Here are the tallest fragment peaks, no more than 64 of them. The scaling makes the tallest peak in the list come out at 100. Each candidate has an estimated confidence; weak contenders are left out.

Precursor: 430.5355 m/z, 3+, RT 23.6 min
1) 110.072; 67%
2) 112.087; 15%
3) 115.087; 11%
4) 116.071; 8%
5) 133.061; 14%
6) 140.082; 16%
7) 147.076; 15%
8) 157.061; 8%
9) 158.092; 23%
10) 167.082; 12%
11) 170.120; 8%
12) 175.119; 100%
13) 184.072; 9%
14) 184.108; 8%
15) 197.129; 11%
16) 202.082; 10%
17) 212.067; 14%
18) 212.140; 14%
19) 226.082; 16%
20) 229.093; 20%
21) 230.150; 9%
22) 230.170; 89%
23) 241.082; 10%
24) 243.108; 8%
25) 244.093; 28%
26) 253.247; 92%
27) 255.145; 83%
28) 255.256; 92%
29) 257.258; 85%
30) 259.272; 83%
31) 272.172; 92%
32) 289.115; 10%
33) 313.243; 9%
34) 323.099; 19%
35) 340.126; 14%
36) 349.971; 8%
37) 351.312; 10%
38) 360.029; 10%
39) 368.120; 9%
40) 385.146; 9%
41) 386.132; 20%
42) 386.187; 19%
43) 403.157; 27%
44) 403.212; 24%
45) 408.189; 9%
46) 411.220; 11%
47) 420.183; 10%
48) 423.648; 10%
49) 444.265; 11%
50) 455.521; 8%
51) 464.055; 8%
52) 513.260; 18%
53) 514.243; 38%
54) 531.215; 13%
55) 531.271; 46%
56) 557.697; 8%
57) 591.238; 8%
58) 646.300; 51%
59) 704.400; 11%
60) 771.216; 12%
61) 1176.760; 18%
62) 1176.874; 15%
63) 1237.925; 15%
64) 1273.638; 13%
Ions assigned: immonium R-NH3 (112.087) | a(2)+ (147.076) | b(2)-H2O+ (157.061) | y(1)-NH3+ (158.092) | y(1)+ (175.119) | y(2)-NH3+ (255.145) | y(2)+ (272.172) | b(3)+ (289.115) | b(4)-H2O+ (385.146) | b(4)-NH3+ (386.132) | y(3)-NH3+ (386.187) | b(4)+ (403.157) | y(3)+ (403.212) | y(4)-H2O+ (513.260) | y(4)-NH3+ (514.243) | b(5)+ (531.215) | y(4)+ (531.271) | y(5)+ (646.300)
Ranked matches:
* SSNNQLDQMPR [confident]
Error: +1.3 ppm
Matched intensity: 38%
Measured neutral mass: 1288.585 Da
Residues whose order the peaks leave open: S1-N3

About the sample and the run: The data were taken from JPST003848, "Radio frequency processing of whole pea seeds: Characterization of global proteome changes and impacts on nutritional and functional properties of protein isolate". The sample originates from Lathyrus oleraceus subsp. oleraceus. Sample conditions: material: seed protein isolate. Peptides were generated by digestion with trypsin. Instrument used: Q Exactive.